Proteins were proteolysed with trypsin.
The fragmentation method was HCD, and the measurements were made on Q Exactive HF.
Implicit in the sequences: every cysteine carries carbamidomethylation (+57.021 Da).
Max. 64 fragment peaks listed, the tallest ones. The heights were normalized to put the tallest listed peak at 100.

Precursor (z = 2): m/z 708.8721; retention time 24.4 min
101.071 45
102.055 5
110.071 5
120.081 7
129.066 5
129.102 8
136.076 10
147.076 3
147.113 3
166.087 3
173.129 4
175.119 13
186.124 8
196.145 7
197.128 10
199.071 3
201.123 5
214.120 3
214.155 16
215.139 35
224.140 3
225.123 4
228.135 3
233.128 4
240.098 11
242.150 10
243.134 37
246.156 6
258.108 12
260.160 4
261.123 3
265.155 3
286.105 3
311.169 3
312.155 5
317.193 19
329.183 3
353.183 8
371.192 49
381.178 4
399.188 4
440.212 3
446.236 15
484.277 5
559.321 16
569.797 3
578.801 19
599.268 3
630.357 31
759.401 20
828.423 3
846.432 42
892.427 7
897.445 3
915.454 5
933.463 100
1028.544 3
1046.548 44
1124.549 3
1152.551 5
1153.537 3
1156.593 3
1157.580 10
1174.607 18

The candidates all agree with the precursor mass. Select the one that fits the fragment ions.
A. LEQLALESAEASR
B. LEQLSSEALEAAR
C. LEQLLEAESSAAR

Answer: B (LEQLSSEALEAAR). A count of matched b and y ions gives 7 for A, 14 for B and 9 for C.

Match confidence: 99%
Peak identities:
Q immonium	101.071
E immonium	102.055
internal-LS-CO	173.129
y1	175.119
internal-LS	201.123
internal-QL-CO	214.155
a2	215.139
b2-H2O	225.123
internal-EQ-H2O	240.098
internal-QL	242.150
b2	243.134
y2	246.156
internal-EQ	258.108
internal-QLS-H2O	311.169
y3	317.193
internal-QLS	329.183
b3-H2O	353.183
b3	371.192
y4	446.236
b4	484.277
y5	559.321
y11-H2O++	578.801
y6	630.357
y7	759.401
y8-H2O	828.423
y8	846.432
y9-H2O	915.454
y9	933.463
y10-H2O	1028.544
y10	1046.548
y11-H2O	1156.593
y11-NH3	1157.580
y11	1174.607